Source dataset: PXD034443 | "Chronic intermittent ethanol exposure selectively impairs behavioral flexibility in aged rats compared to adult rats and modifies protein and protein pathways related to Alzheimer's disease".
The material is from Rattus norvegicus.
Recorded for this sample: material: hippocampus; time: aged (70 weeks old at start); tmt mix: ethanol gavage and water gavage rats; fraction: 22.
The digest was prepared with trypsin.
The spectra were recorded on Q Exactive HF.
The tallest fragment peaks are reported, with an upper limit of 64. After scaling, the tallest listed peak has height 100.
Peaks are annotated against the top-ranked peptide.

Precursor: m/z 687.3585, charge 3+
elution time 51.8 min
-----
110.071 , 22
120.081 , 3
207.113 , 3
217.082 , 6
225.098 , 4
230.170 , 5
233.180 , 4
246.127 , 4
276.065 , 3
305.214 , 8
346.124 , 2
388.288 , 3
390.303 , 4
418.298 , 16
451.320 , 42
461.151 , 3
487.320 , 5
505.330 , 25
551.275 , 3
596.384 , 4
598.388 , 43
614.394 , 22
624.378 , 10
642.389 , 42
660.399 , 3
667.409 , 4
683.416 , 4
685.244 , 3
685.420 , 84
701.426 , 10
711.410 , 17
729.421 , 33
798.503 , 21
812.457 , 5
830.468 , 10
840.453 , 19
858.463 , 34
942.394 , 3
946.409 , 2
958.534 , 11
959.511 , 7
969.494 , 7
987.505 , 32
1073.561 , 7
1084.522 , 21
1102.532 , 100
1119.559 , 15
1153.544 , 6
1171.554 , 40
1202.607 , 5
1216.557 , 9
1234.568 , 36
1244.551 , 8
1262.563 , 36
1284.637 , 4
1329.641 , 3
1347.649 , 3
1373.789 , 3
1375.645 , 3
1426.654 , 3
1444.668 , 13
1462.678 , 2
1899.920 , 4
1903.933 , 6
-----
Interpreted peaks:
| m/z | ion |
|---|---|
| 451.320 | y1+ +K(tmtpro) |
| 598.388 | y2+ +F |
| 685.420 | y3+ +S |
| 798.503 | y4+ +L |
| 958.534 | y5+ +C(cam) |
| 1073.561 | y6+ +D |
| 1202.607 | y7+ +E |
| 418.298 | b1+ +(tmtpro)-I |
| 505.330 | b2+ +S |
| 642.389 | b3+ +H |
| 729.421 | b4+ +S |
| 858.463 | b5+ +E |
| 987.505 | b6+ +E |
| 1102.532 | b7+ +D |
| 1262.563 | b8+ +C(cam) |
| 1375.645 | b9+ +L |
| 1462.678 | b10+ +S |
| 667.409 | y3-H2O+ |
| 487.320 | b2-H2O+ |
| 624.378 | b3-H2O+ |
| 711.410 | b4-H2O+ |
| 840.453 | b5-H2O+ |
| 969.494 | b6-H2O+ |
| 1084.522 | b7-H2O+ |
| 1244.551 | b8-H2O+ |
| 1444.668 | b10-H2O+ |
| 390.303 | a1+ |
| 614.394 | a3+ |
| 701.426 | a4+ |
| 830.468 | a5+ |
| 959.511 | a6+ |
| 1234.568 | a8+ |
| 1347.649 | a9+ |
| 217.082 | internal-SE |
| 225.098 | internal-SH |
| 276.065 | internal-DC(cam) |
| 346.124 | internal-SEE |
| 461.151 | internal-SEED |
| 110.071 | immonium H |
| 120.081 | immonium F |
| 305.214 | whole tag |
Top candidate: (tmtpro)-ISHSEEDC(cam)LSFK(tmtpro) (prob. 99%)
PTMs: a TMTpro tag on the N-terminus, carbamidomethylation on C8 and a TMTpro tag on K12 | Chemical formula: C77[13C]14H144N18[15N]4O29S | Monoisotopic mass: 2059.0541 Da | Cleavages seen: 11 of 11 | Precursor neutral mass: 2059.054 Da | Order not shown by the fragments: none